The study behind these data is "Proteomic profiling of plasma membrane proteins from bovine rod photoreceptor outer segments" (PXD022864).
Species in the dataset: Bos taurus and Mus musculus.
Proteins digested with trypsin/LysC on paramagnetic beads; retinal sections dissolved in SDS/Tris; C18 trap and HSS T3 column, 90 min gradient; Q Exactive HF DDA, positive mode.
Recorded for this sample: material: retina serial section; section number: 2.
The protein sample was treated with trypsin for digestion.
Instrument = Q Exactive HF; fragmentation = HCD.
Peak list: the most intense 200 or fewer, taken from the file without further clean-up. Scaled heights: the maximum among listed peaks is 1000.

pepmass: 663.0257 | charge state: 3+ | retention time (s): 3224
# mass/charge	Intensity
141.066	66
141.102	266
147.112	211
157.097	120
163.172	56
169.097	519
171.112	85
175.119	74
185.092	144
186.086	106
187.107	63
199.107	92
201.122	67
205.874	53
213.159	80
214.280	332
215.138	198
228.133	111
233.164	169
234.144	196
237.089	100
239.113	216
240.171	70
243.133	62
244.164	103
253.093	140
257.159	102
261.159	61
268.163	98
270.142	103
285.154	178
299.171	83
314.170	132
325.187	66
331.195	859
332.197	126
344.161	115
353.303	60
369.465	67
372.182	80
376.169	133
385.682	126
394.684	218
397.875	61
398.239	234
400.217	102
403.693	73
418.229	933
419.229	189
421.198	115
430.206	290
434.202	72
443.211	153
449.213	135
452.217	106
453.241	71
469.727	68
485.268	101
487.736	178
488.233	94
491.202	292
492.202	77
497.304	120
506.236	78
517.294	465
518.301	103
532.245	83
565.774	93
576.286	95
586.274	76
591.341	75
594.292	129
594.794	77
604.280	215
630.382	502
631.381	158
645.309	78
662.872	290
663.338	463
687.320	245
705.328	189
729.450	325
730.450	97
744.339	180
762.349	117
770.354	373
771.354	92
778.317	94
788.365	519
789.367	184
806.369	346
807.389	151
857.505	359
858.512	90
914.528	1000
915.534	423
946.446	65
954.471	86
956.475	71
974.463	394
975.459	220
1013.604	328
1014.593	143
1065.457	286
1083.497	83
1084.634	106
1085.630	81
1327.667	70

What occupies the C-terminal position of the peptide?
Lysine, K.

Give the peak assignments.
y10 at 914.528 | y4 at 418.229 | y3 at 331.195 | internal PA at 169.097 | b7-H2O at 788.365 | y6 at 630.382 | y5 at 517.294 | y10 isotope at 915.534 | b9 at 974.463 | y9 at 857.505 | b7 at 806.369 | y11 at 1013.604 | y7 at 729.450 | b4 at 491.202 | internal PA-CO at 141.102 | b6-H2O at 687.320 | b9 isotope at 975.459 | b7-H2O++ at 394.684 | b2 at 239.113 | b5 at 604.280 | y1 at 147.112 | internal LT at 215.138 | y2 at 234.144 | y4 isotope at 419.229 | b6 at 705.328 | b7-H2O isotope at 789.367 | b9++ at 487.736 | internal AVGG at 285.154 | y6 isotope at 631.381 | b8-H2O++ at 443.211 | internal SP at 185.092 | internal HD at 253.093 | b3 at 376.169 | y3-NH3 at 314.170 | b12++ at 594.292 | y3 isotope at 332.197 | y3-H2O++ at 157.097 | b6-H2O++ at 344.161 | internal AVG at 228.133 | b8++ at 452.217 | y12 at 1084.634 | internal GGA at 186.086 | internal TPA at 270.142 | y5 isotope at 518.301 | y4-H2O at 400.217 | internal PAV at 268.163 | y7 isotope at 730.450 | a5 at 576.286 | b11++ at 565.774 | internal TP at 199.107 | y9 isotope at 858.512 | internal AV at 171.112 | y12 isotope at 1085.630 | internal VL at 213.159 | b12++ isotope at 594.794 | b4 isotope at 492.202 | b5-H2O at 586.274 | y13++ at 591.341 | b7++ at 403.693 | internal PAVGGA at 453.241 | internal PAVG at 325.187 | internal VS at 187.107

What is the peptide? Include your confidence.
THHDLTTPAVGGAVLVSPSK (confidence 0.99)

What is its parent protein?
Nuclear protein MDM1 (Mdm1, Q9D067, Mus musculus), residues 523 to 542 (other genes whose proteins hold it: 1).